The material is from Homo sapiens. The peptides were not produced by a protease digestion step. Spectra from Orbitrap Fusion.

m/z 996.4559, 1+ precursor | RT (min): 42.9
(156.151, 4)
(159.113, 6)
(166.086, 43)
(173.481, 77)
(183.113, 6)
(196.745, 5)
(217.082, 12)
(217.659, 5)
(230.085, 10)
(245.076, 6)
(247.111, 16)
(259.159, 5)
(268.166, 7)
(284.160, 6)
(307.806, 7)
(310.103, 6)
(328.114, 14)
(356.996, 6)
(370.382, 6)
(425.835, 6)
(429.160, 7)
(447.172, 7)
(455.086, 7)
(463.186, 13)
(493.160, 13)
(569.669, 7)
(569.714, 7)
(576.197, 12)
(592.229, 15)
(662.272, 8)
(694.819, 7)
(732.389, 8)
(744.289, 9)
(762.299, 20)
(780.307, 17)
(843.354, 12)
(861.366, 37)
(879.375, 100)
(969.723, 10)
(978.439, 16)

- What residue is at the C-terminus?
  V, that is, valine.

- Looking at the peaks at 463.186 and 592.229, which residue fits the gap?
  The observed gap, 129.043, agrees with the residue mass of glutamate (E), 129.043.

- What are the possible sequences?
  - VM(+15.99)TDETSVV [firm]

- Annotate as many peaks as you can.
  [(183.11, "b(2)-CH4SO"), (247.11, "b(2)"), (284.16, "b(3)-CH4SO"), (447.17, "TDET internal"), (463.19, "b(4)"), (493.16, "M(+15.99)TDE internal"), (592.23, "b(5)"), (762.30, "b(7)-H2O"), (780.31, "b(7)"), (861.37, "b(8)-H2O"), (879.38, "b(8)"), (978.44, "precursor-H2O")]

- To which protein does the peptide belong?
  Pleckstrin homology domain-containing family B member 2 (PLEKHB2, Q96CS7), residues 118 to 126.

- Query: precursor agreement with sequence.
  Error +0.5 ppm vs. calculated m/z 996.4554.

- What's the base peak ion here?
  The ion observed at m/z 879.375 is b(8). It represents the first 8 residues (VMTDETSV), charge 1+.

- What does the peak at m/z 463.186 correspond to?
  The peak at m/z 463.186 is assigned to b(4), which represents the first 4 residues (VMTD), charge 1+.